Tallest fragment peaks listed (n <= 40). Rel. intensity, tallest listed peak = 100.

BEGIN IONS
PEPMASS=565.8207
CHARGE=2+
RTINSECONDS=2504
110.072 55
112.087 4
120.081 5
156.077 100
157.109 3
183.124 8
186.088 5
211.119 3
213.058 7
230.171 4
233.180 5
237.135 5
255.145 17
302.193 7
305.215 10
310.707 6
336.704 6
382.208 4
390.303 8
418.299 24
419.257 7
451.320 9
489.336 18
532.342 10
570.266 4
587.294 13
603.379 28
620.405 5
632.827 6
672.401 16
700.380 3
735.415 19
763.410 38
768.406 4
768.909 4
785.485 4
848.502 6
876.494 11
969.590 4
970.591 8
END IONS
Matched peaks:
* 156.077 = y1
* 110.072 = Imm-H
* 763.410 = b4
* 603.379 = b3
* 418.299 = b1
* 735.415 = a4
* 489.336 = b2
* 255.145 = y2
* 876.494 = b5
* 305.215 = intact tag
* 390.303 = a1
* 848.502 = a5
* 237.135 = y2-H2O
* 186.088 = AN internal
Peptide candidates:
  [TMTpro]-IANC[Carbamidomethyl]IVH - 0.99
Mods: a TMTpro tag on the N-terminus and carbamidomethylation on C4
Elemental formula: C43[13C]7H84N12[15N]2O13S
Theoretical neutral mass: 1129.6239 Da
Matched intensity: 68%
Backbone bonds with an ion: 6 of 6
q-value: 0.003
Species: Homo sapiens
Measured neutral mass: 1129.627 Da
Cleavage: one end was not made by the enzyme
Order not fixed by the main ion series: none

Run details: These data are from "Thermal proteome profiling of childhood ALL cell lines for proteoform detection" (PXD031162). The sample derives from Homo sapiens. The sample: material: cells; health: childhood B cell precursor acute lymphoblastic leukemia; extract: soluble protein after heat treatment; fraction: 55. Digestion was done with trypsin. Instrument = Q Exactive HF; fragmentation = HCD.